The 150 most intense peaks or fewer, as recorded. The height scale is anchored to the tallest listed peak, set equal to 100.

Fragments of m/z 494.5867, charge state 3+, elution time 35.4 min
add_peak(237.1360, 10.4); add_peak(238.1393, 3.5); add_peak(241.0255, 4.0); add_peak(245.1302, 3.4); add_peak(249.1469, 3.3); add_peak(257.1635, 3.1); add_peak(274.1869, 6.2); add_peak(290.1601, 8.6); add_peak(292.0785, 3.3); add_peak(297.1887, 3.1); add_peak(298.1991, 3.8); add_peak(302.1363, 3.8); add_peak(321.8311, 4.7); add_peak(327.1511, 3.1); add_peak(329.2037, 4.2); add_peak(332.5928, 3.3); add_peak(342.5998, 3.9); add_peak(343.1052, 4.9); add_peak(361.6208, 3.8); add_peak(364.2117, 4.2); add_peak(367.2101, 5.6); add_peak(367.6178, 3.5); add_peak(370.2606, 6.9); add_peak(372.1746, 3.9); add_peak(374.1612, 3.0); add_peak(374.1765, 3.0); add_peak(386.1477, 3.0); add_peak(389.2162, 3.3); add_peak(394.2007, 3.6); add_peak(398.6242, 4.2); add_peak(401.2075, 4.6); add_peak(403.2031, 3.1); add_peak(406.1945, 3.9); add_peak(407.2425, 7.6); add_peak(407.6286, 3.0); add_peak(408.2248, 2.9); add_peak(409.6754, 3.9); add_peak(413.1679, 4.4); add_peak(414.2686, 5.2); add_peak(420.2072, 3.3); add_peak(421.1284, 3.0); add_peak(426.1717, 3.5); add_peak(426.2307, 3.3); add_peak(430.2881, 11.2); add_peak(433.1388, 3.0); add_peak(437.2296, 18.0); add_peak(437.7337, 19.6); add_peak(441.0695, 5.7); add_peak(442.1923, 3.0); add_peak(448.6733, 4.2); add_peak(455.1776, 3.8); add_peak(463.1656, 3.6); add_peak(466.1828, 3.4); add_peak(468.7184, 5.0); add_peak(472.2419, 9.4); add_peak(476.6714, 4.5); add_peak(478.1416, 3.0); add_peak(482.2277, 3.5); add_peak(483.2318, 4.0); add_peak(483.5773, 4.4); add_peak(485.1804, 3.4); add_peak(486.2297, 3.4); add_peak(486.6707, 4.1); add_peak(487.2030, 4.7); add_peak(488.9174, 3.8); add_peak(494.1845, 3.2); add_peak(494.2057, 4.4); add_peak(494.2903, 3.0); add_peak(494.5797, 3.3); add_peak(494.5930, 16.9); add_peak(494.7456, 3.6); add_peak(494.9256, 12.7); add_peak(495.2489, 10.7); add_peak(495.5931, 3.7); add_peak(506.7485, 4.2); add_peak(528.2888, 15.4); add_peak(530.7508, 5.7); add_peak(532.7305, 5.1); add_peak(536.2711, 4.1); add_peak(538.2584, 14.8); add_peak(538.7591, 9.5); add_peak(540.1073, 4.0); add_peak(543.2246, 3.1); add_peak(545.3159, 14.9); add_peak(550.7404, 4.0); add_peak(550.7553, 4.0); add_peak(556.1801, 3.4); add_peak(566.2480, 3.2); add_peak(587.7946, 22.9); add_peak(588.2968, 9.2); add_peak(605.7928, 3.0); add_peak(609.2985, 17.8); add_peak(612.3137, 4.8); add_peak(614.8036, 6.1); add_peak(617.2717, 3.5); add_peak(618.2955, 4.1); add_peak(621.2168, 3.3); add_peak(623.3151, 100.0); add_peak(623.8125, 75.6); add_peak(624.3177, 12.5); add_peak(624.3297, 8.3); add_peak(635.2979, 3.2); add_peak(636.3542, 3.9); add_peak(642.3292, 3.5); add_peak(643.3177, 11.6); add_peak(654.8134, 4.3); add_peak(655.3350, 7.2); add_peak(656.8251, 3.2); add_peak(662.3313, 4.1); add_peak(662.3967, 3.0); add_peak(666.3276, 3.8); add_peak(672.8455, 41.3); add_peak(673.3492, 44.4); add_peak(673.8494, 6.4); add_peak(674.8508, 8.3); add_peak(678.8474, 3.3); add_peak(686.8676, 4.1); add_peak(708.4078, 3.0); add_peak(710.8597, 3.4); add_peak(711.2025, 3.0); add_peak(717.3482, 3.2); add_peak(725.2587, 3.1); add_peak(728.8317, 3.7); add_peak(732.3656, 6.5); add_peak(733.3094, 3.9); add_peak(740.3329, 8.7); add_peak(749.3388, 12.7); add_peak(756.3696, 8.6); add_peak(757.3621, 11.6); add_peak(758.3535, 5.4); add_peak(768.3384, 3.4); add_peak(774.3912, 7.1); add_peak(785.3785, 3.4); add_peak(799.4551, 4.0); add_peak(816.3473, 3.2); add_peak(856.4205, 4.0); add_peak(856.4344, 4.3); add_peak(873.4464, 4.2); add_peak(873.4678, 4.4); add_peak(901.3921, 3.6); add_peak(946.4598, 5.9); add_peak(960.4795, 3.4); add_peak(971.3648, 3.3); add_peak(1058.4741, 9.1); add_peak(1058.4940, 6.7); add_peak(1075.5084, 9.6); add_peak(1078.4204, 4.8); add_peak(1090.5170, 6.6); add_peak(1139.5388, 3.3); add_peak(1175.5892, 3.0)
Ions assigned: y_3 = 430.2881, y_4 = 545.3159, y_6 = 774.3912, y_7 = 873.4464, y_7²⁺ = 437.2296, y_9 = 1075.5084, y_9²⁺ = 538.2584, y_10²⁺ = 587.7946, y_11²⁺ = 623.3151, y_12²⁺ = 672.8455, b_2 = 237.1360, b_4 = 407.2425, b_6 = 609.2985, y_4-NH3 = 528.2888, y_5-H2O = 642.3292, y_5-NH3 = 643.3177, y_6-H2O = 756.3696, y_6-NH3 = 757.3621, y_7-NH3 = 856.4205, y_8-NH3²⁺ = 486.2297, y_9-NH3 = 1058.4940, y_11-NH3²⁺ = 614.8036, b_3-H2O = 290.1601, precursor-NH3³⁺ = 488.9174, int VSD = 302.1363, b_2 13C = 238.1393, y_7²⁺ 13C = 437.7337, y_9²⁺ 13C = 538.7591, y_10²⁺ 13C = 588.2968, y_11²⁺ 13C = 623.8125, y_11²⁺ 13C2 = 624.3177, y_12²⁺ 13C = 673.3492, y_12²⁺ 13C2 = 673.8494
Candidate: HVAVSDVNDDVRR (prob. 0.99)
Modified residues: none | Chemical formula: C60H100N22O22 | Error: +0.0 ppm | Matched intensity: 51% | Bond coverage: 8 of 12 | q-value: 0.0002 | Cleavage: one end was not made by the enzyme

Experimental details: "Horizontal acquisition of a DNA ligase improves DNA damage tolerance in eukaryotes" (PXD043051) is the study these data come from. The biological source of the sample is Adineta vaga. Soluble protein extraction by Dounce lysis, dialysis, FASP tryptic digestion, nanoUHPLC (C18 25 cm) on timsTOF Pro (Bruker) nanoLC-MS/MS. Experimental condition: material: whole animal soluble protein extract. The protease here was trypsin. Mass spectrometer: timsTOF Pro.